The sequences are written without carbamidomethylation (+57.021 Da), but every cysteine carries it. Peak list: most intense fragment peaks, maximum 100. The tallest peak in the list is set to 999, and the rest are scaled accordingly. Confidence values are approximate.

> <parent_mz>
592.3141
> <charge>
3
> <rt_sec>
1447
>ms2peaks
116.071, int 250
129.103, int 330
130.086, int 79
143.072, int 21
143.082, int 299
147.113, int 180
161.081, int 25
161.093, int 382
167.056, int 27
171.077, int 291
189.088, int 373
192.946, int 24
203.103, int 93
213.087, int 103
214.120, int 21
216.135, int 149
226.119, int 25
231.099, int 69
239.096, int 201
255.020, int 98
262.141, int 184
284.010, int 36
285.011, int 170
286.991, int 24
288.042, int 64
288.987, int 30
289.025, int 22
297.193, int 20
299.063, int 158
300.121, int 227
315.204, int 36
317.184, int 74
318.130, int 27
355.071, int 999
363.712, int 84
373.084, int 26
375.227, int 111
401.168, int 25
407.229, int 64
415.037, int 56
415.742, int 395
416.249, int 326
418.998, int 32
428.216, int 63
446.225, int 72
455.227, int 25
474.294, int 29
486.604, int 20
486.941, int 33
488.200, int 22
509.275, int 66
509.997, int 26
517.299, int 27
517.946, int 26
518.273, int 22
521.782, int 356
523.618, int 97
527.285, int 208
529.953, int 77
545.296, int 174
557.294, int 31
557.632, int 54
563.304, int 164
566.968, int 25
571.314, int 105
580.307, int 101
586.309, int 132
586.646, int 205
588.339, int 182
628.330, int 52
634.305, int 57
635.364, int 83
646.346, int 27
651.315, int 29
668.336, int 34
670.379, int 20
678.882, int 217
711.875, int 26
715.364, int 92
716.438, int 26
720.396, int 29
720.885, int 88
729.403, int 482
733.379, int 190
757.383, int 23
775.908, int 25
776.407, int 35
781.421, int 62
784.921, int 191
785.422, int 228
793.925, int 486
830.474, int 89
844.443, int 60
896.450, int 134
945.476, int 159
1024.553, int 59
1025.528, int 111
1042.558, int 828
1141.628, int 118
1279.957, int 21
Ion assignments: 129.103 -> y1-H2O; 130.086 -> y1-NH3; 147.113 -> y1; 161.093 -> a2; 171.077 -> b2-H2O; 189.088 -> b2; 203.103 -> int. TE-CO; 213.087 -> int. PD; 214.120 -> int. NV; 216.135 -> int. SK; 231.099 -> int. TE; 262.141 -> y2; 297.193 -> int. SKV-H2O; 300.121 -> b3-H2O; 315.204 -> int. SKV; 317.184 -> int. TSK; 318.130 -> b3; 375.227 -> y3; 401.168 -> b4-H2O; 407.229 -> y7-NH3^2; 415.742 -> y7^2; 416.249 -> int. TSKV; 446.225 -> int. ETSK; 455.227 -> int. PDNK; 474.294 -> y4; 486.604 -> y13^3; 486.941 -> y13^3 13C; 488.200 -> b5-H2O; 521.782 -> y9^2; 563.304 -> y15^3; 571.314 -> y10^2; 586.309 -> precursor-H2O^3; 586.646 -> precursor-NH3^3; 588.339 -> y5; 634.305 -> b6; 635.364 -> y11^2; 651.315 -> b12^2; 668.336 -> int. PDNKNV; 678.882 -> y12^2; 715.364 -> b7-H2O; 716.438 -> y6; 720.396 -> y13-H2O^2; 720.885 -> y13-NH3^2; 729.403 -> y13^2; 733.379 -> b7; 784.921 -> y14-H2O^2; 785.422 -> y14-NH3^2; 793.925 -> y14^2; 830.474 -> y7; 844.443 -> y15^2; 1024.553 -> y9-H2O; 1025.528 -> y9-NH3; 1042.558 -> y9; 1141.628 -> y10
Peptide: STETSKVPDNKNVLDK [confident]
Modified residues: none
Elemental formula: C74H127N21O29
Monoisotopic mass: 1773.9109 Da
Bonds covered: 14 of 15
Protein: Uncharacterized protein C1orf94 (C1orf94, Q6P1W5)
Measured neutral mass: 1773.920 Da
Residues the ladder does not order: P8-D9

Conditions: Organism(s): Homo sapiens. Proteolytic enzyme: trypsin. The method of fragmentation was HCD.